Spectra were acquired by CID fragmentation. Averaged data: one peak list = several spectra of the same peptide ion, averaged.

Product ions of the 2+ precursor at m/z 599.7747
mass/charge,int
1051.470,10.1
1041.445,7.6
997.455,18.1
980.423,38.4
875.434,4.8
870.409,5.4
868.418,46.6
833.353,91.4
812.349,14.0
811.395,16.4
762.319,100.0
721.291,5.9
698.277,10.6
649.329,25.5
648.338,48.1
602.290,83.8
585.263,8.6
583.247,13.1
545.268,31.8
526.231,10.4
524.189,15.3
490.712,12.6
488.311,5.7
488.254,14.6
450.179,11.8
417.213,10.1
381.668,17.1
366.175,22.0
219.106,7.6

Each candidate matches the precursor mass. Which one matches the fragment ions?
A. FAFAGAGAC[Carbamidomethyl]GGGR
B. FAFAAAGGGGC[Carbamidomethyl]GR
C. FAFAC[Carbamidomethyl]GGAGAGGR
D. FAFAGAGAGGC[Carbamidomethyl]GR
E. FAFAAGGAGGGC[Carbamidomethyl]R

C, i.e. FAFAC[Carbamidomethyl]GGAGAGGR. Matching b and y ions: 9 for A, 9 for B, 11 for C, 9 for D and 9 for E.

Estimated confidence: almost certain
Peak identities:
m/z 417.213: y5+
m/z 488.254: y6+
m/z 545.268: y7+
m/z 602.290: y8+
m/z 762.319: y9+
m/z 833.353: y10+
m/z 980.423: y11+
m/z 490.712: y11++
m/z 526.231: y12++
m/z 219.106: b2+
m/z 366.175: b3+
m/z 585.263: y8-NH3+
m/z 450.179: internal AFAC[Carbamidomethyl]